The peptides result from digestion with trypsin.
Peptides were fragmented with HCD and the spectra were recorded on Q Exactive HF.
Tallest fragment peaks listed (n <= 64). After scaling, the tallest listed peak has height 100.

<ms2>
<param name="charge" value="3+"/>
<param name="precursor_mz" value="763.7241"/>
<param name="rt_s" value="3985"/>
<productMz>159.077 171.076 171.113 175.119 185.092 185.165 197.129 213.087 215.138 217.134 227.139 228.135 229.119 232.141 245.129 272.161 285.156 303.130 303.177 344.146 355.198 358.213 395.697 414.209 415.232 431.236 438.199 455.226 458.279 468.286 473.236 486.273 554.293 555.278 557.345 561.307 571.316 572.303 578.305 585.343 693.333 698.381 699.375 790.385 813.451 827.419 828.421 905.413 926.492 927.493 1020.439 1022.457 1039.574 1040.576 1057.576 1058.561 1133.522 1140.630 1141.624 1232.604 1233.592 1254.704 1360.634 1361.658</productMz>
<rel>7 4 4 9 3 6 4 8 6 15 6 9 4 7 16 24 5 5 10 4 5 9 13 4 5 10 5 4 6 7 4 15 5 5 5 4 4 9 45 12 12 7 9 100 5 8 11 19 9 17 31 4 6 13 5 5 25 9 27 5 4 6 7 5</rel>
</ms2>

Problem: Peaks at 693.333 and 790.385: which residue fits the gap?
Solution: With a residue mass of 97.053, proline (P) matches the gap of 97.052.

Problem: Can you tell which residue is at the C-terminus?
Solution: Arginine, symbol R.

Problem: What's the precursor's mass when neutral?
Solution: With 1.00728 as the proton mass, (m/z − 1.00728) × 3 = 2288.150 Da.

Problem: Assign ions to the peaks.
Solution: LG internal at 171.113, y1 at 175.119, DP-CO internal at 185.092, DP internal at 213.087, PF-CO internal at 217.134, NL internal at 228.135, LD internal at 229.119, y2 at 232.141, PF internal at 245.129, STN internal at 303.130, y3 at 303.177, LDD internal at 344.146, LPF internal at 358.213, y7(2+) at 395.697, y4-NH3 at 414.209, PFLG internal at 415.232, y4 at 431.236, PFLGA internal at 486.273, b6-H2O at 554.293, b6-NH3 at 555.278, b6 at 572.303, y5 at 578.305, PFLGAV internal at 585.343, y6 at 693.333, y7 at 790.385, y8 at 905.413, y9 at 1020.439, b11 at 1057.576, y10 at 1133.522

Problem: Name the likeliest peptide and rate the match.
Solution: GVSTNLPFLGAVLDDPDFQAGR, 0.99

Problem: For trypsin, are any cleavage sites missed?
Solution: Missed sites: 0.

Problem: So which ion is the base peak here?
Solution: Assignment for m/z 790.385: y7, i.e. the last 7 residues (PDFQAGR), charge 1+.

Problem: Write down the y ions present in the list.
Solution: y1, y2, y3, y4, y5, y6, y7, y8, y9 and y10.